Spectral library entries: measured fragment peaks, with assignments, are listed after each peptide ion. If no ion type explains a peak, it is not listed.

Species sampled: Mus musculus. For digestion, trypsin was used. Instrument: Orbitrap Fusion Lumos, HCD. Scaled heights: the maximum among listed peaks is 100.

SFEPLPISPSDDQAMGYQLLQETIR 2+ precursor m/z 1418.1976
mz:120.081 height:12 ion:immonium F, mz:157.097 height:6 ion:internal-SP-CO, mz:175.119 height:18 ion:y1, mz:183.149 height:100 ion:internal-PL-CO, mz:185.092 height:8 ion:internal-SP, mz:201.123 height:9 ion:internal-IS,
mz:207.113 height:76 ion:a2, mz:209.092 height:7 ion:internal-EP-H2O, mz:211.144 height:57 ion:internal-PL, mz:227.103 height:23 ion:internal-EP, mz:235.108 height:40 ion:b2, mz:242.150 height:4 ion:internal-QL,
mz:277.119 height:7 ion:internal-FE, mz:280.166 height:21 ion:internal-PIS-H2O, mz:282.109 height:4 ion:internal-PSD-H2O, mz:288.203 height:7 ion:y2, mz:292.129 height:4 ion:internal-YQ, mz:298.176 height:39 ion:internal-PIS,
mz:300.119 height:8 ion:internal-PSD, mz:308.197 height:13 ion:internal-PLP, mz:315.130 height:4 ion:internal-DQA, mz:346.140 height:7 ion:b3-H2O, mz:349.150 height:4 ion:internal-GYQ, mz:364.151 height:13 ion:b3,
mz:374.172 height:5 ion:internal-FEP, mz:387.151 height:6 ion:internal-SPSD, mz:389.252 height:21 ion:y3, mz:395.229 height:5 ion:internal-PISP, mz:415.146 height:20 ion:internal-PSDD, mz:421.281 height:4 ion:internal-PLPI,
mz:443.194 height:8 ion:b4-H2O, mz:461.204 height:13 ion:b4, mz:518.294 height:17 ion:y4, mz:543.206 height:11 ion:internal-PSDDQ, mz:546.293 height:5 ion:a5, mz:574.288 height:8 ion:b5,
mz:597.290 height:5 ion:internal-PISPSD, mz:614.243 height:11 ion:internal-PSDDQA, mz:628.342 height:5 ion:y5-H2O, mz:629.326 height:6 ion:y5-NH3, mz:646.354 height:26 ion:y5, mz:759.438 height:27 ion:y6,
mz:872.522 height:26 ion:y7, mz:983.557 height:5 ion:y8-NH3, mz:1000.581 height:26 ion:y8, mz:1163.646 height:20 ion:y9, mz:1203.639 height:6 ion:y10-NH3, mz:1220.667 height:71 ion:y10,
mz:1334.689 height:5 ion:y11-NH3, mz:1351.709 height:44 ion:y11, mz:1422.745 height:27 ion:y12, mz:1423.748 height:39 ion:y12 iso1, mz:1533.773 height:14 ion:y13-NH3, mz:1550.804 height:40 ion:y13,
mz:1551.808 height:52 ion:y13 iso1, mz:1665.833 height:26 ion:y14, mz:1666.835 height:34 ion:y14 iso1, mz:1780.859 height:7 ion:y15, mz:1867.906 height:4 ion:y16, mz:1947.925 height:8 ion:y17-NH3,
mz:1964.944 height:38 ion:y17, mz:1965.948 height:54 ion:y17 iso1
Confidence: 99%

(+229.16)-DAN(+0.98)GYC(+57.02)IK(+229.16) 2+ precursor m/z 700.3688
mz:133.043 height:2 ion:immonium C(cam), mz:136.076 height:2 ion:immonium Y, mz:230.170 height:39 ion:intact tag, mz:345.197 height:29 ion:b1, mz:376.276 height:31 ion:y1, mz:381.123 height:3 ion:internal-GYC(+57.02),
mz:388.239 height:12 ion:a2, mz:416.234 height:15 ion:b2, mz:489.360 height:10 ion:y2, mz:513.250 height:1 ion:b3-H2O, mz:531.261 height:100 ion:b3, mz:560.287 height:2 ion:a4,
mz:588.283 height:8 ion:b4, mz:649.390 height:16 ion:y3, mz:691.363 height:3 ion:parent-H2O++, mz:723.351 height:7 ion:a5, mz:751.346 height:8 ion:b5, mz:812.453 height:7 ion:y4,
mz:869.474 height:89 ion:y5, mz:883.381 height:7 ion:a6, mz:911.376 height:17 ion:b6, mz:967.474 height:2 ion:y6-NH3, mz:984.502 height:18 ion:y6, mz:996.465 height:5 ion:a7,
mz:1024.460 height:8 ion:b7, mz:1055.538 height:18 ion:y7
Confidence: 99%